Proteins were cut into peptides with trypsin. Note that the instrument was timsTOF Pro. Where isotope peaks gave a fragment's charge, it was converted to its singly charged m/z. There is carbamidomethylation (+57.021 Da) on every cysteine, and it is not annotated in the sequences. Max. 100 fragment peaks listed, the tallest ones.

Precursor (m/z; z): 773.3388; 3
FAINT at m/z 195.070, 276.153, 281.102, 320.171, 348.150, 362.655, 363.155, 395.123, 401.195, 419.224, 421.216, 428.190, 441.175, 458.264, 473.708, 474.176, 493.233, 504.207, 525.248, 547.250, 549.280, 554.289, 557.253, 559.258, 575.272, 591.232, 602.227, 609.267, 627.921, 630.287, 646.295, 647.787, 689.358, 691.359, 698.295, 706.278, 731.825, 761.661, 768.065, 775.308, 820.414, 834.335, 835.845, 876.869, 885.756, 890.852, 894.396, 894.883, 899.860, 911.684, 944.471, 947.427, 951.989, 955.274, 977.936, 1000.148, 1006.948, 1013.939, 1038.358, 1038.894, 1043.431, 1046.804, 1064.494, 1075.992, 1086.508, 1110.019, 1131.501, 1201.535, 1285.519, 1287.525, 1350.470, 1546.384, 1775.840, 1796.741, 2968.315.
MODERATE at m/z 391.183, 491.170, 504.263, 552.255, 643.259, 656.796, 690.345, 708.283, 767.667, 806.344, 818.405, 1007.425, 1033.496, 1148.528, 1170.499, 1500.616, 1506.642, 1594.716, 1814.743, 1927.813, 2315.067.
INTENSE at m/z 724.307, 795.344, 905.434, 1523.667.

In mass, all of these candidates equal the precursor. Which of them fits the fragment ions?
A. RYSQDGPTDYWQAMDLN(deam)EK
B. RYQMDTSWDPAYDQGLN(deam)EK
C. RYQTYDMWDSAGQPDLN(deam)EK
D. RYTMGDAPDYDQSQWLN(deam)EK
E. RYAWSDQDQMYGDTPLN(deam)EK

Choose D, RYTMGDAPDYDQSQWLN(deam)EK. Matched b and y ions stand at 7 for A, 9 for B, 7 for C, 24 for D and 6 for E.

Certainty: very strong
Fragment matches:
276.153 y2+
391.183 y3+
504.263 y4+
690.345 y5+
818.405 y6+
905.434 y7+
1033.496 y8+
1148.528 y9+
1523.667 y12+
1594.716 y13+
320.171 b2+
421.216 b3+
552.255 b4+
724.307 b6+
362.655 b6++
795.344 b7+
1007.425 b9+
504.207 b9++
1170.499 b10+
1285.519 b11+
643.259 b11++
1500.616 b13+
1814.743 b15+
1927.813 b16+
401.195 y6-NH3++
1131.501 y9-NH3+
647.787 y10-NH3++
1506.642 y12-NH3+
698.295 b12-H2O++
1796.741 b15-H2O+
767.667 parent-NH3+++